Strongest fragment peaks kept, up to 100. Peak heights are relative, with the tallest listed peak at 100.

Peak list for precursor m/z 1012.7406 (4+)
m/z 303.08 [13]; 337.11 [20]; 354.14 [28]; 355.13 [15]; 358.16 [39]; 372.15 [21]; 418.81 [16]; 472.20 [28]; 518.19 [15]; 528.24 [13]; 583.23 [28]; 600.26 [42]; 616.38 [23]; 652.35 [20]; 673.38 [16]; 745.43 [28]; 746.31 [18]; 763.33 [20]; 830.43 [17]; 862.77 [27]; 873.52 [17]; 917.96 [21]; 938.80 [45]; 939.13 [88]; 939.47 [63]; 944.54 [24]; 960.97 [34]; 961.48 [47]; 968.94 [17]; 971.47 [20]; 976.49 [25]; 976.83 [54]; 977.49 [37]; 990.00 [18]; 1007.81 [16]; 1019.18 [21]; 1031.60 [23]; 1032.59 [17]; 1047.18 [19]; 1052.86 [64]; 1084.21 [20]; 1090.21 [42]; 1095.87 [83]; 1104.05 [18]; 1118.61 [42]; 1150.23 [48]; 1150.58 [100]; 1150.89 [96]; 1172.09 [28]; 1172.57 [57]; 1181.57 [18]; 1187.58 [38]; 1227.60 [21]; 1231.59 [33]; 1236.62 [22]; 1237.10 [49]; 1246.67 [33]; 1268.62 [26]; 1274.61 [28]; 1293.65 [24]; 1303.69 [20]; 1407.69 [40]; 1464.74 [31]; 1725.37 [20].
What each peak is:
  616.38 y5
  745.43 y6
  873.52 y7
  944.54 y8
  1118.61 y10
  1246.67 y11
  673.38 y12++
  830.43 y15++
  960.97 y18++
  1172.09 y21++
  1236.62 y22++
  1407.69 y25++
  938.80 y25+++
  976.49 y26+++
  1019.18 y27+++
  1052.86 y28+++
  1095.87 y29+++
  1150.23 y30+++
  358.16 b3
  472.20 b4
  600.26 b5
  763.33 b6
  1227.60 y22-H2O++
  583.23 b5-NH3
  746.31 b6-NH3
  354.14 int. ENQ-H2O
  372.15 int. ENQ
  939.13 y25+++ isotope
  961.48 y18++ isotope
ID: DIENQYETQITQIEH[Carbamidomethyl]EVSSSGQEVQSSAKEVTQLR
Confidence: very low
Competing matches: DIENQYETQITQIEHE[Carbamidomethyl]VSSSGQEVQSSAKEVTQLR, very low; DIENQYETQITQIE[Carbamidomethyl]HEVSSSGQEVQSSAKEVTQLR, very low
Measured neutral mass: 4046.933 Da

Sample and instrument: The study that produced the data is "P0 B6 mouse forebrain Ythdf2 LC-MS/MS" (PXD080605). The sample analysed here came from Mus musculus. Sample details: strain: C57BL/6; material: forebrain; time: postnatal day 0; genotype: Mettl14 conditional knockout (Nestin-Cre); treatment: IgG control pull-down; extract: co-immunoprecipitation, in-gel digest. The proteins underwent trypsin digestion. The instrument was Q Exactive Plus, and the fragmentation method was HCD.